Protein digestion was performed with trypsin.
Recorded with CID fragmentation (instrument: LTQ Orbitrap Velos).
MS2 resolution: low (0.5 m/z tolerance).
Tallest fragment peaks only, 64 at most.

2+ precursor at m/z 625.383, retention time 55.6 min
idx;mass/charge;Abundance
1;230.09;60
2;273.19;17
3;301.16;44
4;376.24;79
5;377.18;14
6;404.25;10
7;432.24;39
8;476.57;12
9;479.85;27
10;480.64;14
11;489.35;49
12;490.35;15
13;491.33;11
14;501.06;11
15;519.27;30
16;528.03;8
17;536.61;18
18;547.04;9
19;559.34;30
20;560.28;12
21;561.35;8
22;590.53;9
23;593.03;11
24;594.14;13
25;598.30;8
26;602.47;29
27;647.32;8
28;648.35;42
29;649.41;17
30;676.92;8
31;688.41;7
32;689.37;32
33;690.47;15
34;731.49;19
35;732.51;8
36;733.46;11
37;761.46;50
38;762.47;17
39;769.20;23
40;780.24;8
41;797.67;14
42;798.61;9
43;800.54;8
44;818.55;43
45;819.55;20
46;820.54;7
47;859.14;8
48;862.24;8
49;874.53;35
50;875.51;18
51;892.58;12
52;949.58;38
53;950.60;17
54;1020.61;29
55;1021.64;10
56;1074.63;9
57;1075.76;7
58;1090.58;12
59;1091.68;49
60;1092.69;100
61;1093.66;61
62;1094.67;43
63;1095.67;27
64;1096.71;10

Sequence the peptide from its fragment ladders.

Precursor m/z 625.383 at 2+ works out to 1248.751 Da neutral mass.

Starting from water plus a proton (19.018), the y series reads from the C-terminus:
y1 376.24: +357.22 = K(+229.16)
y2 489.35: +113.11 = L/I
y3 602.47: +113.12 = L/I
y4 731.49: +129.02 = E
y5 818.55: +87.06 = S
y6 949.58: +131.03 = M
Intact peptide (MH+) less the final y ion: 300.18 = A with the terminal +229.16

b series from the N-terminal end, starting value H+ (1.007):
b1 301.16: +300.15 = A with the terminal +229.16
b2 432.24: +131.08 = M
b3 519.27: +87.03 = S
b4 648.35: +129.08 = E
b5 761.46: +113.11 = L/I
b6 874.53: +113.07 = L/I
MH+ less water exceeds the last b ion by 357.22, corresponding to K(+229.16)

Spectrum assigned to (tmt)-AMSELLK(tmt) (calc. 1248.752 Da). Caveat: nothing in these steps tells L from I.

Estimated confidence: very strong, 99%
Peak identities:
376.24,y1
489.35,y2
602.47,y3
731.49,y4
818.55,y5
949.58,y6
301.16,b1
432.24,b2
519.27,b3
648.35,b4
761.46,b5
874.53,b6
800.54,y5-H2O
273.19,a1
404.25,a2
733.46,a5
377.18,y1 13C
490.35,y2 13C
649.41,b4 13C
732.51,y4 13C
762.47,b5 13C
819.55,y5 13C
875.51,b6 13C
950.60,y6 13C